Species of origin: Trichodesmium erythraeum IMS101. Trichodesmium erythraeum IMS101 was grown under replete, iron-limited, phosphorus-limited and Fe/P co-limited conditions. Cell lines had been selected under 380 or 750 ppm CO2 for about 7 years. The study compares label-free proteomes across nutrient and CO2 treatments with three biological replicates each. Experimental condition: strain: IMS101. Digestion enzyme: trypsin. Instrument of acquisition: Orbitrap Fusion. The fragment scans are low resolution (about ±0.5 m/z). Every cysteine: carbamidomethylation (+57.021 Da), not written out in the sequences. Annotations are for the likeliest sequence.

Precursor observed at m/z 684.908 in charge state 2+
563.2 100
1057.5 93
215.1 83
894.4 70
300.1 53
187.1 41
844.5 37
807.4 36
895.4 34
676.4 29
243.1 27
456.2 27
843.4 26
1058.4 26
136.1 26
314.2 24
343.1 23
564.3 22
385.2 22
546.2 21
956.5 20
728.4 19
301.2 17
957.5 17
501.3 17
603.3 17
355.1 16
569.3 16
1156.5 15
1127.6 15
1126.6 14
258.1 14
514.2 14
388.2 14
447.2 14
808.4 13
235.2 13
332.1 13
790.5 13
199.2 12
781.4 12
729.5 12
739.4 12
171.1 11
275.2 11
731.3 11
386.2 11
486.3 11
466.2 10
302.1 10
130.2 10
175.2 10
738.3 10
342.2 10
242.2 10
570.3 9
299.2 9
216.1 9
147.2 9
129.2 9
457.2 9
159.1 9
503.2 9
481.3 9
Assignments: y1 147.2; y2 275.2; y3 388.2; y4 501.3; y6 728.4; y7 843.4; y8 956.5; y10 1126.6; b2 243.1; b3 300.1; y2-NH3 258.1; a2 215.1; a4 385.2; y6 M+1 729.5
Call: IEGLIDVQLLQK (confidence 99%)
Theoretical neutral mass: 1367.8024 Da
Intensity explained: 25%
Backbone bonds with an ion: 9 of 11
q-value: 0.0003
From protein: AMP-dependent synthetase and ligase (Tery_3820, Q10Y10)
Location: 105-116
Taxon: Trichodesmium erythraeum
Observed mass: 1367.801 Da
Stretches of unproven order: I1-E2, V7-Q8